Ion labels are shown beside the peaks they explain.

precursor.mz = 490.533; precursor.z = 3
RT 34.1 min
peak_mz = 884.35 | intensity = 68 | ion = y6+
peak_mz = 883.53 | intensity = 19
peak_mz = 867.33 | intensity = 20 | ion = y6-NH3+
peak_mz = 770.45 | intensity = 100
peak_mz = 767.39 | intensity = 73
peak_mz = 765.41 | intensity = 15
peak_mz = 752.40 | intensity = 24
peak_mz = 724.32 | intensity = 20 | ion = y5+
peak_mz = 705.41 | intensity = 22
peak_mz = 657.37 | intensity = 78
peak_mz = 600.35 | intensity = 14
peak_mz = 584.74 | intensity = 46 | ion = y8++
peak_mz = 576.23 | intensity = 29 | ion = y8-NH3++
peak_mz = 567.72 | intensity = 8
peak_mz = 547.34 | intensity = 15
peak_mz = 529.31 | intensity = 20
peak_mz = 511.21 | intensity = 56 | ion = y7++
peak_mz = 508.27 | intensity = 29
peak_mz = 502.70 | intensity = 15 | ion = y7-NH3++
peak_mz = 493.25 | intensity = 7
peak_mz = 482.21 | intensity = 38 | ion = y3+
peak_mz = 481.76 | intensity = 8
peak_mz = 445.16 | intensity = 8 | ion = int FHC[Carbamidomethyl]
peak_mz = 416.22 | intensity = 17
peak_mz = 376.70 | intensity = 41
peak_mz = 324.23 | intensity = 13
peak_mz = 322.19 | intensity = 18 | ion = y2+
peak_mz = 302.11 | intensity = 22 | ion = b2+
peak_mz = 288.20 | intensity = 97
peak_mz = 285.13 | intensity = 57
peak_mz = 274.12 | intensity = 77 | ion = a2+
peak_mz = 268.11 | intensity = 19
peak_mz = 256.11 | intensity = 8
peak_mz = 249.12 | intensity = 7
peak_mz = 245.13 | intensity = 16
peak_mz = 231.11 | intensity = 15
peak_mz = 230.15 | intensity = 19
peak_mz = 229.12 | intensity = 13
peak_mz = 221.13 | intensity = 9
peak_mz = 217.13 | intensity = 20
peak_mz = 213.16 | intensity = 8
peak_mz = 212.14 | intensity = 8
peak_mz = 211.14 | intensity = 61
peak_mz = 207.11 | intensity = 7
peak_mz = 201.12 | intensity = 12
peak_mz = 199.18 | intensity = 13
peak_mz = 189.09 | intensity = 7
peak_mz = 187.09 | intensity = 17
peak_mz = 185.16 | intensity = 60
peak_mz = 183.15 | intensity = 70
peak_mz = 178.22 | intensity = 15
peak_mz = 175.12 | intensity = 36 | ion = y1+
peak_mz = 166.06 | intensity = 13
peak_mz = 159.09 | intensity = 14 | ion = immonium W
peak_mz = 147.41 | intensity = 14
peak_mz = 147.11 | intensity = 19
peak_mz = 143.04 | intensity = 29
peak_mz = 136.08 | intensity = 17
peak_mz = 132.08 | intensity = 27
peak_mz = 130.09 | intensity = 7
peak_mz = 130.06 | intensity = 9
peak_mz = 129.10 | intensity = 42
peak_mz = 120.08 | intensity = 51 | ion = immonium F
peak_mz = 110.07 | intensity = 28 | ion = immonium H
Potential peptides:
1. DWFHC[Carbamidomethyl]NQC[Carbamidomethyl]FR [99%]
Calculated mass: 1468.5765 Da; Cleavages seen: 7 of 9; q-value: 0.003; Precursor neutral mass: 1468.577 Da; Order not fixed by the main ion series: D1-W2, N6-Q7

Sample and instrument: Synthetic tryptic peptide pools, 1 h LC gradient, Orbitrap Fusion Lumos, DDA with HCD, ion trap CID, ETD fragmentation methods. Sample conditions: run type: standard; material: synthetic tryptic peptide pool. Ions fragmented via HCD. Source: synthetic peptides.